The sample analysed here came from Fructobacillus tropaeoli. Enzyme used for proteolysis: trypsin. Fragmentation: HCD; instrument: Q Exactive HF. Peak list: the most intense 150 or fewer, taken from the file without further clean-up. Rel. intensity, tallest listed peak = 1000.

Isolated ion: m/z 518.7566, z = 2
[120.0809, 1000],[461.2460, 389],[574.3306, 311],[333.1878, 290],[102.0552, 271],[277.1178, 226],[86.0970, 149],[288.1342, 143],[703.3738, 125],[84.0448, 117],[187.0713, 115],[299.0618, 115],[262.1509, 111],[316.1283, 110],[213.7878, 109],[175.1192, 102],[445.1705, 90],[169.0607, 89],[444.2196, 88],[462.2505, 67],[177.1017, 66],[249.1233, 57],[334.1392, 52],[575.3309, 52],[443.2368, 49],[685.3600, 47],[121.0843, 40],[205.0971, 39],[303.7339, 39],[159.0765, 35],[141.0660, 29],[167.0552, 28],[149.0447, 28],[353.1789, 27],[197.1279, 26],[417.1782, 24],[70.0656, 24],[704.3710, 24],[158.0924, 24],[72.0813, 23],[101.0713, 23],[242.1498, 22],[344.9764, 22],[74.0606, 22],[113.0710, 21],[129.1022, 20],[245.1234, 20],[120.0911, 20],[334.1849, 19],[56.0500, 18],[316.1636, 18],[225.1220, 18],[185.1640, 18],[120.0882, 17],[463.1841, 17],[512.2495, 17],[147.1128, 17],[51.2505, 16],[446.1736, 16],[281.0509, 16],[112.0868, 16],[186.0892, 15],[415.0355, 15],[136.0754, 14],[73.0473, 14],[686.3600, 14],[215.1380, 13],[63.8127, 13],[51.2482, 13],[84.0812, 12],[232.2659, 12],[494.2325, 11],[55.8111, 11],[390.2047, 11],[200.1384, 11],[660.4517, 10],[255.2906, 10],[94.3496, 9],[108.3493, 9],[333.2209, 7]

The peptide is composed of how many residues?
Its length is 9 residues.

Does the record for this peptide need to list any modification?
None.

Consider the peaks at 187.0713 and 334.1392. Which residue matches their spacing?
The peaks are 147.0679 apart, matching phenylalanine (F) with residue mass 147.0684.

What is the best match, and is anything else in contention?
#1 EGFELQASR: confident, 99%

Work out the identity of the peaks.
| m/z | ion |
|---|---|
| 120.0809 | immonium F |
| 461.2460 | y4 |
| 574.3306 | y5 |
| 333.1878 | y3 |
| 102.0552 | a1 |
| 277.1178 | FE internal |
| 86.0970 | immonium L/I |
| 703.3738 | y6 |
| 84.0448 | immonium E-H2O |
| 187.0713 | b2 |
| 262.1509 | y2 |
| 316.1283 | b3-H2O |
| 175.1192 | y1 |
| 445.1705 | b4-H2O |
| 169.0607 | b2-H2O |
| 444.2196 | y4-NH3 |
| 462.2505 | y4 iso1 |
| 177.1017 | GF-CO internal |
| 249.1233 | FE-CO internal |
| 334.1392 | b3 |
| 575.3309 | y5 iso1 |
| 443.2368 | y4-H2O |
| 685.3600 | y6-H2O |
| 121.0843 | immonium F iso1 |
| 205.0971 | GF internal |
| 159.0765 | a2 |
| 704.3710 | y6 iso1 |
| 158.0924 | y1-NH3 |
| 101.0713 | immonium Q |
| 242.1498 | LQ internal |
| 245.1234 | y2-NH3 |
| 316.1636 | y3-NH3 |
| 463.1841 | b4 |
| 446.1736 | b4-H2O iso1 |
| 112.0868 | immonium R-NH3 |
| 686.3600 | y6-H2O iso1 |
| 390.2047 | FEL internal |

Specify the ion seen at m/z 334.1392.
The ion at m/z 334.1392 is b3, corresponding to the first 3 residues (EGF), charge 1+.

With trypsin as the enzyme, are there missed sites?
None were missed.

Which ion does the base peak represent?
m/z 120.0809 = immonium F; the immonium ion of phenylalanine.